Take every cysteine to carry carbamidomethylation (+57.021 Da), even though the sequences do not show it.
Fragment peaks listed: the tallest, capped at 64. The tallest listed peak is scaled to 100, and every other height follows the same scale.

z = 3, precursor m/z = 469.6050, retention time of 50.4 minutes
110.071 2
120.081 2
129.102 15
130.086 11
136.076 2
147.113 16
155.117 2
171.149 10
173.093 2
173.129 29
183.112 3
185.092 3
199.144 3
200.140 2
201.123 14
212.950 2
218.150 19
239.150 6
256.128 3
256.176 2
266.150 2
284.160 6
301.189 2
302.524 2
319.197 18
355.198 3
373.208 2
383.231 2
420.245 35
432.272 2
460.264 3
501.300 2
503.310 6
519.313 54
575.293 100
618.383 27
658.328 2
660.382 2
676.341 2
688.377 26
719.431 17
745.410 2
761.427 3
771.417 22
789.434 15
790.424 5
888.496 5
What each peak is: y1 (147.113), y2 (218.150), y3 (319.197), y4 (420.245), y5 (519.313), y6 (618.383), y7 (719.431), b2 (256.176), b4 (460.264), b5 (575.293), b6 (688.377), b7 (789.434), b8 (888.496), y1-H2O (129.102), y1-NH3 (130.086), y2-H2O (200.140), y2-NH3 (201.123), y3-H2O (301.189), y5-H2O (501.300), b2-NH3 (239.150), b2-NH3^2 (120.081), b7-H2O (771.417), a4 (432.272), a6 (660.382), a7 (761.427), int. VV-CO (171.149), int. TA (173.093), int. VV (199.144), int. VTTA (373.208)
Proposed sequence: VRGFDITVVTTAK
Chance of being right: 0.99
PTMs: none; Elemental formula: C63H107N17O19; Share of listed intensity explained: 85%; Backbone bonds with an ion: 10 of 12; Source protein: 50S ribosomal protein L5 (rplE, A0ACD4B3S2); Observed mass: 1405.793 Da; Stretches of unproven order: V1-R2, G3-F4

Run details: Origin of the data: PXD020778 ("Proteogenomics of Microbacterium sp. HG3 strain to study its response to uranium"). Biological source: Microbacterium sp. Sample conditions: strain: HG3. The protease used was trypsin. Source instrument: Q Exactive HF.